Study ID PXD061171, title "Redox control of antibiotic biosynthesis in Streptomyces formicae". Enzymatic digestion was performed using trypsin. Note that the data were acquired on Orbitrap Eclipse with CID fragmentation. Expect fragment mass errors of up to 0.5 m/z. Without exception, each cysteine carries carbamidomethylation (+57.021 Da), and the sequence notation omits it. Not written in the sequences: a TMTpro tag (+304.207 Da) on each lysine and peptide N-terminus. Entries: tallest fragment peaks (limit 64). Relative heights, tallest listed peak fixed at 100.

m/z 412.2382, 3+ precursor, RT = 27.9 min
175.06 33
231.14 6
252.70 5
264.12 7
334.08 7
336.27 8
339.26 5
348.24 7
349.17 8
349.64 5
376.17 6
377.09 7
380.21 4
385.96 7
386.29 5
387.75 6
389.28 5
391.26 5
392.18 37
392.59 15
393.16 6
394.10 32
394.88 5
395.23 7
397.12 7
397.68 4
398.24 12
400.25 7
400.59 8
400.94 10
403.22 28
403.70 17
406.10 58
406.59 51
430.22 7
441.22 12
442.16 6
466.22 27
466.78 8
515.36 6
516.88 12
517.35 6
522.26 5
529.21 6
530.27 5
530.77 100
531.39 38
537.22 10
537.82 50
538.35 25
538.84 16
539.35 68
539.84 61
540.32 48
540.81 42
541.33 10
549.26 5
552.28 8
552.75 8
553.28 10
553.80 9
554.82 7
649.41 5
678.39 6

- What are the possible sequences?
  RAYVHER
ID confidence: good, 95%
Other candidates: none close

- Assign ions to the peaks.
  175.06 = y1, 441.22 = y3, 387.75 = y6^2+, 398.24 = b4^2+, 466.22 = b5^2+, 530.77 = b6^2+, 406.59 = precursor-H2O^3+

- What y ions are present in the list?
  y1, y3 and y6.

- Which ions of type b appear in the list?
  b4, b5 and b6.

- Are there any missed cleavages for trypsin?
  Yes: after R1 (1 in all).